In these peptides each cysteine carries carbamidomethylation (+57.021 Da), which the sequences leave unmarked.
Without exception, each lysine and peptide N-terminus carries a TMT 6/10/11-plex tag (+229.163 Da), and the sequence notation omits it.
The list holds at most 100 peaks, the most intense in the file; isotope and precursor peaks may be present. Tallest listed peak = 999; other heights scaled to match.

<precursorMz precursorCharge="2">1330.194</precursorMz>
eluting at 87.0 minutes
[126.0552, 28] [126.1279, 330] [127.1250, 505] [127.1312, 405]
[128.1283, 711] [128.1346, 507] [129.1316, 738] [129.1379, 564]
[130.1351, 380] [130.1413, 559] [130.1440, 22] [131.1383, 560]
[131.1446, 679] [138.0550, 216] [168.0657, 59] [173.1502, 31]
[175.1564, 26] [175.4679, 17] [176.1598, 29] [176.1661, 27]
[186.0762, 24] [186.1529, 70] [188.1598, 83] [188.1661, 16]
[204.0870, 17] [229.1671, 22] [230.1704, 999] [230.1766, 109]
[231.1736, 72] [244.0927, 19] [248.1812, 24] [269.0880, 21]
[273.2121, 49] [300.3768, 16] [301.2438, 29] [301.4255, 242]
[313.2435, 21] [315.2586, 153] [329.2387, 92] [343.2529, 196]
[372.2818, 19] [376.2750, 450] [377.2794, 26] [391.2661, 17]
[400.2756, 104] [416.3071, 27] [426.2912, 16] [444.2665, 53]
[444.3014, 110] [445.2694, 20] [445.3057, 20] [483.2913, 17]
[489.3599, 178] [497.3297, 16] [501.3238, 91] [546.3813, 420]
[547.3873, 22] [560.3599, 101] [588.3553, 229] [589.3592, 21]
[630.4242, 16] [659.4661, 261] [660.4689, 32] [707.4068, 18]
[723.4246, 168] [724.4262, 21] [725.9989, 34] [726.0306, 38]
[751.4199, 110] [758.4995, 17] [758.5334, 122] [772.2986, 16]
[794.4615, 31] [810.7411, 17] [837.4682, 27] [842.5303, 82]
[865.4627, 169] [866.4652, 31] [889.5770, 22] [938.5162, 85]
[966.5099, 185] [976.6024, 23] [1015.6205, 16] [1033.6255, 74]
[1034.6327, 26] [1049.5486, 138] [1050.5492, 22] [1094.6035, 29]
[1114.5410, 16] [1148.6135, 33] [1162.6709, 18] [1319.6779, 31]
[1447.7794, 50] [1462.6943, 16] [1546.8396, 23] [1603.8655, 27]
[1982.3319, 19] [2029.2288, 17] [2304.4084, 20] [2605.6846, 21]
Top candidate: LTGSYNTM[Oxidation]VGNNEGSMVLGLK
Probability correct: 99%
Monoisotopic mass: 2658.3763 Da | Matched intensity: 85% | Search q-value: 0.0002 | Observed mass: 2658.373 Da
Interpreted peaks:
y1 +K	376.2750
y2 +L	489.3599
y3 +G	546.3813
y4 +L	659.4661
y5 +V	758.5334
y6 +M	889.5770
y7 +S	976.6024
y8 +G	1033.6255
y9 +E	1162.6709
y12 +GNN	1447.7794
y13 +V	1546.8396
b1 +L	343.2529
b2 +T	444.3014
b3 +G	501.3238
b4 +S	588.3553
b5 +Y	751.4199
b6 +N	865.4627
b7 +T	966.5099
y8-H2O	1015.6205
b2-H2O	426.2912
b8-CH4SO	1049.5486
b9-CH4SO	1148.6135
b11-CH4SO	1319.6779
a1	315.2586
a2	416.3071
a4	560.3599
a5	723.4246
a6	837.4682
a7	938.5162
internal NE	244.0927
intact tag	230.1704
reporter	126.1279
reporter	127.1250
reporter	127.1312
reporter	128.1283
reporter	128.1346
reporter	129.1316
reporter	129.1379
reporter	130.1351
reporter	130.1413
reporter	130.1440
reporter	131.1383
reporter	131.1446
intact tag+i	231.1736
y1+i	377.2794
b2+i	445.3057
y3+i	547.3873
b4+i	589.3592
y4+i	660.4689
a5+i	724.4262
b6+i	866.4652
y8+i	1034.6327
b8-CH4SO+i	1050.5492

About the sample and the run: The specimen is from Mus musculus. The sample: run type: fraction series; material: hippocampus; time: 12 months of age; extract: RIPA-insoluble fraction (8 M urea, 2% SDS); tmt mix: wild type and N40K transgenic; fraction: 25. Proteolytic enzyme: trypsin. The instrument in this experiment was Q Exactive HF; ions were fragmented by HCD.